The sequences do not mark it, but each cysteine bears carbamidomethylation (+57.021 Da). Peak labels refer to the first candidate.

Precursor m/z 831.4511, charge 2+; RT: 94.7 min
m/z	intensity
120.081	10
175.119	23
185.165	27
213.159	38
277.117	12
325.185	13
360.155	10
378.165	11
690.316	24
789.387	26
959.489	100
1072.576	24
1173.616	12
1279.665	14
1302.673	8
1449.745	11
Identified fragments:
175.119 y1
690.316 y6
789.387 y7
959.489 y9
1072.576 y10
1173.616 y11
1302.673 y12
1449.745 y13
213.159 b2
185.165 a2
277.117 int(FE)
360.155 int(FET-H2O)
378.165 int(FET)
120.081 imm F
Possible sequences:
1) VIFETLGLVNQTGDR (confidence 0.99)
Modified residues: none | Formula: C73H120N20O24 | Precursor mass error: +5.5 ppm | Bond coverage: 8 of 14 | Measured neutral mass: 1660.888 Da

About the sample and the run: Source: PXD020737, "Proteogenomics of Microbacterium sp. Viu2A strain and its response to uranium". The origin of the sample is Microbacterium sp. Sample conditions: strain: Viu2A. Proteolysis was carried out with trypsin. Instrument for these spectra: Q Exactive HF.